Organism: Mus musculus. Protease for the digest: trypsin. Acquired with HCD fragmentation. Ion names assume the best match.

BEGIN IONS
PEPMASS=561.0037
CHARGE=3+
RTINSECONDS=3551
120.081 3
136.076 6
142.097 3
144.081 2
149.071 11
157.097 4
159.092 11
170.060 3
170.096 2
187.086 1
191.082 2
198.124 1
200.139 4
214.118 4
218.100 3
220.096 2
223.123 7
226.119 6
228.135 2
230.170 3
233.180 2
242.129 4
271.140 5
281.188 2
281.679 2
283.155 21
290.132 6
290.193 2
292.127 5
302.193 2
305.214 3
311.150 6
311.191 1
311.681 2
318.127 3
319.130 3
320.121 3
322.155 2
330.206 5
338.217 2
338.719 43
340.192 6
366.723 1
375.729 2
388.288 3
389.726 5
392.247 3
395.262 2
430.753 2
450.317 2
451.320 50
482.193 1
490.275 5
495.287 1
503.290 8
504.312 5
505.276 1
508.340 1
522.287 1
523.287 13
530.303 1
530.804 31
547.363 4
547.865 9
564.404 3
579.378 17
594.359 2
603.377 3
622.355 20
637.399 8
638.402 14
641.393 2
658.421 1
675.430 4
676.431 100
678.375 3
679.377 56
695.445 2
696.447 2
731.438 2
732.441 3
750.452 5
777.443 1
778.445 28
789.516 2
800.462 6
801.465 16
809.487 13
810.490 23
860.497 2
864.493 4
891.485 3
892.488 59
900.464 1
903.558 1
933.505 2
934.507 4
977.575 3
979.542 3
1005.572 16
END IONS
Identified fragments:
ion	m/z
y1	451.32
y2	579.38
y2++	290.19
y3	676.43
y3++	338.72
y4	789.52
y4++	395.26
y5	903.56
b1	392.25
b2	523.29
b3	622.36
b4	679.38
b5	778.45
b6	892.49
b7	1005.57
y2-NH3++	281.68
y3-H2O	658.42
y3-NH3++	330.21
b2-H2O	505.28
a2	495.29
a3	594.36
a5	750.45
a6	864.49
a7	977.58
internal VG	157.10
internal PQ-CO	198.12
internal NL-CO	200.14
internal VN	214.12
internal PQ	226.12
internal NL	228.14
internal GVN	271.14
tag ion	305.21
Peptide candidates:
1. [+304.2071]-SMVGVNLPQK[+304.2071] 0.99
Modifications: a TMTpro tag on the N-terminus and a TMTpro tag on K10; Molecular formula: C62[13C]14H131N15[15N]4O20S; Theoretical neutral mass: 1679.9890 Da; Precursor mass error: +0.2 ppm; Intensity explained: 59%; Measured neutral mass: 1679.989 Da; Cleavage: one end was not made by the enzyme; Residues the ladder does not order: none